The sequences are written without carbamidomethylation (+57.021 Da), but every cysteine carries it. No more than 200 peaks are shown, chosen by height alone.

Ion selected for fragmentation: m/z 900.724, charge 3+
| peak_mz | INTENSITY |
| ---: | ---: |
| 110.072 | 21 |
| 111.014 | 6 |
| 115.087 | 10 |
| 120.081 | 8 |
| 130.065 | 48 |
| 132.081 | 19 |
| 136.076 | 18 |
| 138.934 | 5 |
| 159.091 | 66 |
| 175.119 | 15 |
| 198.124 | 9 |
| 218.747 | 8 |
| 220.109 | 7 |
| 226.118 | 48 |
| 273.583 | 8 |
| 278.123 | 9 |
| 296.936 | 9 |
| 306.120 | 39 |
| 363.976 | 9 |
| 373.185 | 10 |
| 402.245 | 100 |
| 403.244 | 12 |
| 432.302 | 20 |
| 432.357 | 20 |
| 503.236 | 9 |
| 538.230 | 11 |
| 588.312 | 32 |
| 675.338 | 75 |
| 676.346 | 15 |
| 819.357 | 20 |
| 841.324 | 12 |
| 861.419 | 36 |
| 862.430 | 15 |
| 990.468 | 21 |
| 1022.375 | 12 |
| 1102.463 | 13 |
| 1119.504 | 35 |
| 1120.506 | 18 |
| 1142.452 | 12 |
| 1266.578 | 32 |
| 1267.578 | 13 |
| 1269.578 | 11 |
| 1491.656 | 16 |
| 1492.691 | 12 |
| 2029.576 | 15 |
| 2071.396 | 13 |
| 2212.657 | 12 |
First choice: (ac)-ANHGPGMAMNWPQFEEWSADLNR
Certainty: probable, 90%
Modifications: acetylation on the N-terminus | Formula: C118H166N34O36S2 | Calculated monoisotopic mass: 2699.1645 Da | Taxon: Homo sapiens | Neutral mass: 2699.150 Da | Order taken from the database: A1-Q13, A19-D20, L21-N22
Interpreted peaks: y3 = 402.245, y6 = 675.338, Imm-W = 159.091, int PQ = 226.118, y7 = 861.419, y9 = 1119.504, y5 = 588.312, y10 = 1266.578, y8 = 990.468, Imm-H = 110.072, y9 iso1 = 1120.506, y6 iso1 = 676.346, y1 = 175.119, y7 iso1 = 862.430, y9-NH3 = 1102.463, y10 iso1 = 1267.578, y3 iso1 = 403.244, int PQF = 373.185, int PQ-CO = 198.124, Imm-F = 120.081

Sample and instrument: Taxonomy: Homo sapiens. The protein sample was treated with trypsin for digestion. Fragmented by HCD.